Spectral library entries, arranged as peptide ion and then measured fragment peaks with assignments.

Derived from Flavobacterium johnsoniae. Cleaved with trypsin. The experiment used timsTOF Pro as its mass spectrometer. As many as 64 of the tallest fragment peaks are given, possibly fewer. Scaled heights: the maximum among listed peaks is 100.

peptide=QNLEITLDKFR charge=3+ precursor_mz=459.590
<pre>
1. 249.16 12
2. 294.14 24
3. 322.18 14 (y2)
4. 326.17 14
5. 327.19 6
6. 338.18 7 (b3-H2O)
7. 339.70 14 (y5++)
8. 340.20 24
9. 344.70 9
10. 357.18 14
11. 366.20 6
12. 367.54 10
13. 372.21 12
14. 395.19 6
15. 395.72 11
16. 400.23 7
17. 405.55 11
18. 409.22 8
19. 433.19 7
20. 433.25 12 (y3-NH3)
21. 438.76 9
22. 442.90 14
23. 446.74 7
24. 446.76 11 (y7++)
25. 448.27 11
26. 450.28 57 (y3)
27. 450.29 13
28. 453.60 12
29. 453.85 15
30. 467.22 24 (b4-H2O)
31. 468.21 14 (b4-NH3)
32. 469.23 6
33. 483.07 7
34. 493.24 7
35. 493.77 7
36. 502.28 25 (y8-H2O++)
37. 502.77 10 (y8-NH3++)
38. 511.29 8 (y8++)
39. 540.81 10
40. 547.31 7 (y4-H2O)
41. 548.28 17 (y4-NH3)
42. 553.19 8
43. 564.82 6
44. 565.30 52 (y4)
45. 568.33 9
46. 580.31 46 (b5-H2O)
47. 581.29 8 (b5-NH3)
48. 608.34 9
49. 644.37 9
50. 660.38 11 (y5-H2O)
51. 664.35 7
52. 678.39 50 (y5)
53. 679.42 7
54. 679.82 6
55. 681.35 7 (b6-H2O)
56. 683.36 7
57. 694.37 7
58. 735.41 12
59. 762.43 7 (y6-NH3)
60. 779.44 100 (y6)
61. 892.53 19 (y7)
62. 893.53 22
63. 1021.55 10 (y8)
64. 1022.59 8
</pre>
Match confidence: 99%

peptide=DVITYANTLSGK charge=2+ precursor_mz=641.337
<pre>
1. 215.10 6 (b2)
2. 237.07 4
3. 237.12 4 (int. TY-CO)
4. 265.12 5 (int. TY)
5. 311.16 5
6. 315.13 4
7. 315.21 7
8. 328.19 9 (b3)
9. 329.18 6
10. 332.20 8
11. 334.14 4
12. 349.15 6 (int. YAN)
13. 360.19 6 (int. ITY-H2O)
14. 362.13 4
15. 378.20 7 (int. ITY)
16. 404.24 5 (y4)
17. 411.22 16 (b4-H2O)
18. 429.23 5 (b4)
19. 430.23 5
20. 449.24 4
21. 450.18 4
22. 470.22 4
23. 477.75 5 (y9++)
24. 478.25 13
25. 479.21 4
26. 505.29 6 (y5)
27. 516.21 5
28. 518.27 4
29. 520.22 5
30. 525.28 19 (y10-H2O++)
31. 533.23 4
32. 546.30 4
33. 575.32 5
34. 588.29 4
35. 592.30 5 (b5)
36. 593.30 4
37. 600.30 4
38. 618.34 4
39. 619.34 31 (y6)
40. 620.32 4
41. 632.33 21 (p-H2O++)
42. 632.69 4
43. 638.28 5
44. 646.32 13
45. 646.36 4
46. 650.30 4
47. 663.33 6 (b6)
48. 664.35 4
49. 667.85 5
50. 674.37 6
51. 690.38 90 (y7)
52. 742.37 4
53. 777.37 4 (b7)
54. 853.40 4
55. 853.44 82 (y8)
56. 855.47 5
57. 873.44 4
58. 907.11 4
59. 936.48 19 (y9-H2O)
60. 954.48 100 (y9)
61. 956.15 4
62. 964.48 5
63. 1067.57 24 (y10)
64. 1070.58 5
</pre>
Match confidence: 99%

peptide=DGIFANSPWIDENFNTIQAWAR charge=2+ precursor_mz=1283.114
<pre>
1. 246.16 3 (y2)
2. 432.24 2 (y3)
3. 448.19 2
4. 476.25 1 (a5)
5. 503.27 2 (y4)
6. 504.25 4 (b5)
7. 505.11 2
8. 505.28 2
9. 591.31 1
10. 602.27 2
11. 618.30 1 (b6)
12. 631.31 2
13. 631.34 3 (y5)
14. 641.30 1 (int. PWIDE)
15. 688.29 6 (b7-NH3)
16. 705.32 11 (b7)
17. 706.34 1
18. 744.42 2 (y6)
19. 795.32 1
20. 845.48 3 (y7)
21. 931.48 1
22. 942.47 1 (y8-NH3)
23. 959.49 2 (y8)
24. 966.47 2
25. 988.44 3 (b9)
26. 1008.51 1
27. 1068.03 2
28. 1083.54 1 (b10-H2O)
29. 1101.54 3 (b10)
30. 1103.60 2
31. 1116.14 2
32. 1140.55 4 (y19++)
33. 1189.58 2
34. 1200.56 1
35. 1217.59 1
36. 1220.63 1 (y10)
37. 1226.09 1
38. 1266.09 4
39. 1266.62 1
40. 1269.12 1
41. 1277.10 2
42. 1287.02 1
43. 1336.66 1
44. 2547.25 8
45. 2565.23 100 (p)
46. 2568.23 26
</pre>
Match confidence: 99%